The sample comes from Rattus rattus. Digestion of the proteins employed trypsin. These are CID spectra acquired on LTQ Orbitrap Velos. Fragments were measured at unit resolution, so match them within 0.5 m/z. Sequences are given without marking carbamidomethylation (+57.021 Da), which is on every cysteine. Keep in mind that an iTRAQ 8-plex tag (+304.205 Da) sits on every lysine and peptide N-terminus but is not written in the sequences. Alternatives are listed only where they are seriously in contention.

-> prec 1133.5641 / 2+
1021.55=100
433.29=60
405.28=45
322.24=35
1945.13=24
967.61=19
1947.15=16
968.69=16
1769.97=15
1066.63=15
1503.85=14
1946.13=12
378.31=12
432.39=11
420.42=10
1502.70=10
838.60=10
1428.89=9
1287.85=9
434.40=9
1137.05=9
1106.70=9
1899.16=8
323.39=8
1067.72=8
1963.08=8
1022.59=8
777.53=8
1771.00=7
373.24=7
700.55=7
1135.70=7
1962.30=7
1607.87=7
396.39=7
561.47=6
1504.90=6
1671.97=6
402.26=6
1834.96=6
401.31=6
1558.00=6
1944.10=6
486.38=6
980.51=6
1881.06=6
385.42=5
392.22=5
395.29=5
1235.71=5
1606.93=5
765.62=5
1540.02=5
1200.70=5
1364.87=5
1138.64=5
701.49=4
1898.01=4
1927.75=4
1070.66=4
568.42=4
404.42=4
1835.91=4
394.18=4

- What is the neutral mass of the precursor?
  The expression (m/z − 1.00728) × 2 evaluates to 2265.114 Da.

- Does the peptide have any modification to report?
  Yes. The peptide carries the following: oxidation on M15.

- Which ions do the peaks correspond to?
  322.24 (y2) | 405.28 (a1) | 433.29 (b1) | 434.40 (b1 13C) | 568.42 (a2) | 838.60 (b4) | 967.61 (b5) | 980.51 (y8) | 1066.63 (b6) | 1067.72 (b6 13C) | 1106.70 (b7-NH3) | 1200.70 (y10) | 1428.89 (y12) | 1502.70 (b10) | 1558.00 (y13) | 1945.13 (b14) | 1946.13 (b14 13C)

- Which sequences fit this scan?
  QYLEEVGYTDTILDM[Oxidation]R
Confidence in the match: near certain, 99%

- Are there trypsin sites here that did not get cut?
  The peptide contains none.

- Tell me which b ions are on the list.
  b1, b4, b5, b6, b10 and b14.

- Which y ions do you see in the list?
  y2, y8, y10, y12 and y13.